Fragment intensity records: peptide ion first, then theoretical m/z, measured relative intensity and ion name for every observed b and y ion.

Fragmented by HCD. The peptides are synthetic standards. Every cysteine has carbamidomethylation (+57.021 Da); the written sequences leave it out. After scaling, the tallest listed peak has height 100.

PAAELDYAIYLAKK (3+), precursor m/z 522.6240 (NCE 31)
{147.113, 10%} <y(1)>
{169.097, 13%} <b(2)>
{230.168, 1%} <y(4)++>
{240.134, 10%} <b(3)>
{275.208, 15%} <y(2)>
{311.700, 12%} <y(5)++>
{346.245, 25%} <y(3)>
{368.242, 11%} <y(6)++>
{369.177, 23%} <b(4)>
{403.760, 7%} <y(7)++>
{459.329, 39%} <y(4)>
{482.261, 15%} <b(5)>
{485.292, 9%} <y(8)++>
{542.805, 2%} <y(9)++>
{597.288, 84%} <b(6)>
{599.348, 6%} <y(10)++>
{622.392, 100%} <y(5)>
{663.869, 4%} <y(11)++>
{699.387, 13%} <y(12)++>
{734.906, 12%} <y(13)++>
{735.476, 50%} <y(6)>
{760.351, 31%} <b(7)>
{806.513, 27%} <y(7)>
{831.388, 30%} <b(8)>
{944.472, 7%} <b(9)>
{969.577, 8%} <y(8)>
{1084.604, 8%} <y(9)>
{1107.536, 1%} <b(10)>
{1197.688, 4%} <y(10)>
{1326.730, 1%} <y(11)>

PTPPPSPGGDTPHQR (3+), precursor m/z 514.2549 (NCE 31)
{175.119, 3%} <y(1)>
{199.108, 17%} <b(2)>
{220.622, 7%} <y(3)++>
{269.148, 18%} <y(4)++>
{296.160, 1%} <b(3)>
{303.178, 5%} <y(2)>
{319.672, 14%} <y(5)++>
{393.213, 2%} <b(4)>
{405.696, 1%} <y(7)++>
{434.207, 2%} <y(8)++>
{440.236, 6%} <y(3)>
{482.733, 60%} <y(9)++>
{526.249, 11%} <y(10)++>
{537.289, 25%} <y(4)>
{574.776, 33%} <y(11)++>
{577.298, 4%} <b(6)>
{623.302, 100%} <y(12)++>
{638.337, 13%} <y(5)>
{671.829, 58%} <y(13)++>
{722.352, 1%} <y(14)++>
{753.364, 1%} <y(6)>
{810.385, 3%} <y(7)>
{867.407, 8%} <y(8)>
{964.460, 12%} <y(9)>
{1051.492, 3%} <y(10)>
{1148.544, 9%} <y(11)>
{1245.597, 2%} <y(12)>

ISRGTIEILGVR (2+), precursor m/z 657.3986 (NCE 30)
{175.119, 100%} <y(1)>
{201.123, 18%} <b(2)>
{331.209, 9%} <y(3)>
{357.224, 35%} <b(3)>
{444.293, 6%} <y(4)>
{520.809, 7%} <b(10)++>
{557.377, 60%} <y(5)>
{686.420, 25%} <y(6)>
{757.420, 57%} <b(7)>
{799.504, 19%} <y(7)>
{870.504, 31%} <b(8)>
{957.573, 76%} <y(9)>
{983.588, 27%} <b(9)>
{1040.610, 35%} <b(10)>
{1139.678, 39%} <b(11)>

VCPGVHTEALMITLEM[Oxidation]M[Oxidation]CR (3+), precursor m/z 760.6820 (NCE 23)
{175.119, 7%} <y(1)>
{260.106, 54%} <b(2)>
{335.150, 8%} <y(2)>
{436.177, 21%} <y(6)++>
{476.221, 6%} <b(9)++>
{482.185, 12%} <y(3)>
{486.701, 30%} <y(7)++>
{532.763, 28%} <b(10)++>
{543.243, 7%} <y(8)++>
{598.284, 53%} <b(11)++>
{608.763, 4%} <y(9)++>
{629.220, 37%} <y(4)>
{654.826, 33%} <b(12)++>
{705.349, 34%} <b(13)++>
{758.263, 89%} <y(5)>
{826.413, 7%} <b(15)++>
{871.347, 48%} <y(6)>
{951.435, 5%} <b(9)>
{962.443, 25%} <y(16)++>
{972.395, 69%} <y(7)>
{1010.970, 100%} <y(17)++>
{1064.519, 26%} <b(10)>
{1195.560, 38%} <b(11)>
{1216.519, 5%} <y(9)>
{1308.644, 19%} <b(12)>

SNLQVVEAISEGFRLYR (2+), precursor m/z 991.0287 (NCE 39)
{175.119, 37%} <y(1)>
{202.082, 100%} <b(2)>
{315.166, 54%} <b(3)>
{338.182, 5%} <y(2)>
{443.225, 23%} <b(4)>
{451.266, 10%} <y(3)>
{542.293, 11%} <b(5)>
{606.330, 15%} <y(10)++>
{641.362, 3%} <b(6)>
{670.852, 3%} <y(11)++>
{720.386, 4%} <y(12)++>
{769.920, 4%} <y(13)++>
{811.457, 11%} <y(6)>
{833.949, 4%} <y(14)++>
{841.441, 3%} <b(8)>
{890.491, 5%} <y(15)++>
{1027.532, 5%} <y(8)>
{1211.653, 7%} <y(10)>
{1340.696, 4%} <y(11)>
{1439.764, 8%} <y(12)>
{1538.833, 5%} <y(13)>
{1779.975, 3%} <y(15)>

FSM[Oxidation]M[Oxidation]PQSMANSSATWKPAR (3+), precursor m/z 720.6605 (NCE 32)
{175.119, 34%} <y(1)>
{343.209, 100%} <y(3)>
{382.143, 61%} <b(3)>
{471.304, 40%} <y(4)>
{657.383, 29%} <y(5)>
{758.431, 36%} <y(6)>
{816.402, 79%} <y(15)++>
{829.468, 36%} <y(7)>
{916.500, 22%} <y(8)>
{963.437, 46%} <y(17)++>
{1003.532, 48%} <y(9)>
{1117.575, 30%} <y(10)>
{1188.612, 27%} <y(11)>
{1406.685, 23%} <y(13)>

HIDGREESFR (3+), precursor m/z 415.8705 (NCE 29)
{175.119, 28%} <y(1)>
{251.150, 11%} <b(2)>
{290.154, 2%} <b(5)++>
{322.187, 2%} <y(2)>
{366.177, 8%} <b(3)>
{409.219, 9%} <y(3)>
{419.196, 1%} <b(7)++>
{423.199, 1%} <b(4)>
{440.717, 100%} <y(7)++>
{462.712, 4%} <b(8)++>
{498.231, 79%} <y(8)++>
{538.262, 6%} <y(4)>
{554.773, 87%} <y(9)++>
{667.305, 7%} <y(5)>

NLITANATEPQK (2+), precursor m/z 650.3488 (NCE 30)
{147.113, 18%} <y(1)>
{228.134, 78%} <b(2)>
{275.171, 3%} <y(2)>
{341.218, 46%} <b(3)>
{372.224, 62%} <y(3)>
{442.266, 6%} <b(4)>
{501.267, 4%} <y(4)>
{536.785, 4%} <y(10)++>
{602.314, 10%} <y(5)>
{673.352, 12%} <y(6)>
{787.394, 24%} <y(7)>
{858.432, 34%} <y(8)>
{959.479, 100%} <y(9)>
{1072.563, 47%} <y(10)>